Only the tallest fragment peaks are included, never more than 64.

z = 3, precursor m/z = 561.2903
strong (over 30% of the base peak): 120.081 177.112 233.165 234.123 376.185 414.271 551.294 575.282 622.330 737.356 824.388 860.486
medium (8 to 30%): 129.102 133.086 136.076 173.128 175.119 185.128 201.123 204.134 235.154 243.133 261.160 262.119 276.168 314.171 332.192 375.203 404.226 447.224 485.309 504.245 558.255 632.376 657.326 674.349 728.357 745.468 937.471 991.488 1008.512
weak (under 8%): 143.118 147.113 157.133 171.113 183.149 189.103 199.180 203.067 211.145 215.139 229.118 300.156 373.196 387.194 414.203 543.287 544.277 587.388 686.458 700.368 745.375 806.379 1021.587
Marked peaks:
y(1) 175.12
y(2) 276.17
y(3) 404.23
y(4) 551.29
y(5) 622.33
y(6) 737.36
y(7) 824.39
y(8) 937.47
y(9) 1008.51
b(2) 262.12
b(3) 375.20
b(4) 504.25
b(5) 575.28
b(6) 674.35
y(3)-NH3 387.19
y(7)-H2O 806.38
y(9)-NH3 991.49
a(2) 234.12
int(AV-CO) 143.12
int(AL-CO) 157.13
int(AV) 171.11
int(LS-CO) 173.13
int(AL) 185.13
int(LS) 201.12
int(SD) 203.07
int(IE-CO) 215.14
int(FI-CO) 233.17
int(IE) 243.13
int(FI) 261.16
int(EAV) 300.16
int(IEA) 314.17
immonium F 120.08
Proposed sequence: [Carbamidomethyl]-GFIEAVALSDAFQTR
How sure: 65%
Runners-up: none of these 35%

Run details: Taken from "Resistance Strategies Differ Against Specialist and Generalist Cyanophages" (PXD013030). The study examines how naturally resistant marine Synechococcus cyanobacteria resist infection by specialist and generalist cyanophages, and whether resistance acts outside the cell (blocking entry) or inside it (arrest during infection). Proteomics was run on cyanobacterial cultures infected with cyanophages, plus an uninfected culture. Experimental condition: organism: Synechococcus; treatment: cyanophage infection. Digestion enzyme: trypsin. Mass spectrometer Q Exactive, fragmentation HCD.